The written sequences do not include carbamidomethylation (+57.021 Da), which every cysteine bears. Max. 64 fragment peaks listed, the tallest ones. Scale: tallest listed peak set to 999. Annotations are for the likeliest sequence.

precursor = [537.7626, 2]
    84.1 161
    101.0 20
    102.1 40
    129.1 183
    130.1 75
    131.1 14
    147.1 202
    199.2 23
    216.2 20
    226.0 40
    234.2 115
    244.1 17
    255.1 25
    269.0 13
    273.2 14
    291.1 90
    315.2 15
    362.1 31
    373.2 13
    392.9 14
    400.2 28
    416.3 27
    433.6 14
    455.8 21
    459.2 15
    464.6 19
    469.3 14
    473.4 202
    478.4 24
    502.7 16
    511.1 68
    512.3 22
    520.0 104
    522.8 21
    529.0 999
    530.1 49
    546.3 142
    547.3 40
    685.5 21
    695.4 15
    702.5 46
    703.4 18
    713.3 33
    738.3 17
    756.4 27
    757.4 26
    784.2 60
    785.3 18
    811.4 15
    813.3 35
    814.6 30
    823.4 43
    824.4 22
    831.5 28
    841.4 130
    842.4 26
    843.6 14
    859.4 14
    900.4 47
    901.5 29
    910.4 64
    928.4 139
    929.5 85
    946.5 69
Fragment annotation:
147.1  y1+ +K
234.2  y2+ +S
291.1  y3+ +G
362.1  y4+ +A
546.3  y6+ +PS
702.5  y7+ +R
831.5  y8+ +E
416.3  y8++
473.4  y9++ +N
713.3  b6+
784.2  b7+ +A
841.4  b8+ +G
928.4  b9+ +S
129.1  y1-H2O+
226.0  b2-H2O+
823.4  b8-H2O+
910.4  b9-H2O+
102.1  a1+
756.4  a7+
900.4  a9+
529.0  parent-H2O++
547.3  y6+ isotope
703.4  y7+ isotope
785.3  b7+ isotope
842.4  b8+ isotope
929.5  b9+ isotope
Suggested sequence: ENERPSAGSK [0.99]
Mods: none | Theoretical neutral mass: 1073.5102 Da | Share of listed intensity explained: 71% | Bonds covered: 8 of 9 | Organism: Homo sapiens | Precursor neutral mass: 1073.511 Da | Order taken from the database: P5-S6

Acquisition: The material is from Homo sapiens. The proteins were cleaved with trypsin. The instrument in this experiment was Orbitrap Eclipse; ions were fragmented by HCD. Fragments were measured at unit resolution, so match them within 0.5 m/z.